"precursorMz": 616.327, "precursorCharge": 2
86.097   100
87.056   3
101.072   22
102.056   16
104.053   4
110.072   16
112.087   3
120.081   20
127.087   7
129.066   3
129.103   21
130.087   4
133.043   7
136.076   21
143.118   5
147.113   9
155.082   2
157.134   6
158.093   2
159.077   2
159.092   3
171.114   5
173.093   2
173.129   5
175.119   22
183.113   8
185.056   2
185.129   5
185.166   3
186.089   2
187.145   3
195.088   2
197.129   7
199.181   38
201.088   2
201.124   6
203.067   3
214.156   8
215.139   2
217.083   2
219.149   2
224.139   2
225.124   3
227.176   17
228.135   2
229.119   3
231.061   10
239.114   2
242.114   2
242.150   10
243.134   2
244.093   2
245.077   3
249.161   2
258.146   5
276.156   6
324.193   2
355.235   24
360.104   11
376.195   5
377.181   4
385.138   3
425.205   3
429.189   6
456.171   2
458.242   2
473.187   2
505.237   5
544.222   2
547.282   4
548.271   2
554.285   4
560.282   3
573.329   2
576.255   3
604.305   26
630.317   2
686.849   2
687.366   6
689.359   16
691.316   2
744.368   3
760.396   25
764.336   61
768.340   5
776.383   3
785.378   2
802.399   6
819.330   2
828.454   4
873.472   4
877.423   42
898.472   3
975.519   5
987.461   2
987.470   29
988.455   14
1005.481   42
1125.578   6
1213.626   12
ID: IIQIC[Carbamidomethyl]GGLSDR - 0.99
PTMs: carbamidomethylation on C5
Theoretical neutral mass: 1230.6391 Da
Bond coverage: 7 of 10
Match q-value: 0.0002
Observed mass: 1230.639 Da
Peak assignments: 175.119 (y1 +R); 377.181 (y3 +SD); 547.282 (y5 +GL); 604.305 (y6 +G); 764.336 (y7 +C[Carbamidomethyl]); 877.423 (y8 +I); 1005.481 (y9 +Q); 227.176 (b2 +II); 355.235 (b3 +Q); 158.093 (y1-NH3); 987.470 (y9-H2O); 988.455 (y9-NH3); 199.181 (a2); 143.118 (internal GL-CO); 171.114 (internal GL); 173.129 (internal LS-CO); 183.113 (internal LS-H2O); 185.056 (internal SD-H2O); 201.124 (internal LS); 203.067 (internal SD); 214.156 (internal IQ-CO); 228.135 (internal GGL); 242.150 (internal IQ); 258.146 (internal GLS); 86.097 (imm. L/I); 101.072 (imm. Q); 112.087 (imm. R-NH3); 133.043 (imm. C(cam))

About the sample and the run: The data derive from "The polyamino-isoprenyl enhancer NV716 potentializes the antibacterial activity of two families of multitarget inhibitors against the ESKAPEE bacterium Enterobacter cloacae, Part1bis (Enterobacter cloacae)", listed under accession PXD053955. This one is from Enterobacter cloacae. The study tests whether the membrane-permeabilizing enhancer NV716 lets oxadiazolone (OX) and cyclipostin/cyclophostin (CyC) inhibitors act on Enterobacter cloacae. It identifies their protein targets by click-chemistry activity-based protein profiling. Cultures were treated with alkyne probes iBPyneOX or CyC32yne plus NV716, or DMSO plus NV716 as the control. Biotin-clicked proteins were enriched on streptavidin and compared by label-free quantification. Protein cleavage by trypsin. Mass spectrometer used: Q Exactive Plus. Where isotope peaks gave a fragment's charge, it was converted to its singly charged m/z.